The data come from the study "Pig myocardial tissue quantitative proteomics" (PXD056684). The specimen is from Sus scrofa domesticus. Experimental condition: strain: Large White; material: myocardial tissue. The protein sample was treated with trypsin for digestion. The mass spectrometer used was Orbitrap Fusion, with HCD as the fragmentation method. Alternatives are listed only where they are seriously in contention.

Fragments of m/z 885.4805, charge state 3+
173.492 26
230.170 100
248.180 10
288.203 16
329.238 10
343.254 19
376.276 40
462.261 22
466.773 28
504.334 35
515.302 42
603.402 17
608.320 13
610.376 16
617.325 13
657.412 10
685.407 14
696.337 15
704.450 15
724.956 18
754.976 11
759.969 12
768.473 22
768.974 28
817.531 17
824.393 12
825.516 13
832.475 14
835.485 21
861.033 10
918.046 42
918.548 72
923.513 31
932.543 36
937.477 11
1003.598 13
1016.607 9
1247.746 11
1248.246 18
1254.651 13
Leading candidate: (+229.16)-LIHSQDPGSSIPFNPPQFSK(+229.16)
Probability correct: 0.90
Modifications: a TMT 6/10/11-plex tag on the N-terminus and a TMT 6/10/11-plex tag on K20; Molecular formula: C116[13C]8H190N28[15N]2O34; Observed mass: 2653.420 Da
Peak labels: 230.170 (cleaved tag); 343.254 (b1); 376.276 (y1); 462.261 (b6^2); 466.773 (y6^2); 610.376 (y3); 617.325 (b10-H2O^2); 835.485 (y5); 923.513 (b6); 932.543 (y6)
Further peaks fit a co-eluting peptide: (+229.16)-LGDGLFLQC(+57.02)C(+57.02)K(+229.16), 2+, precursor 884.98. Ions: 515.302 (b3); 685.407 (b5); 696.337 (y3); 824.393 (y4); 832.475 (b6); 937.477 (y5); 1254.651 (y8)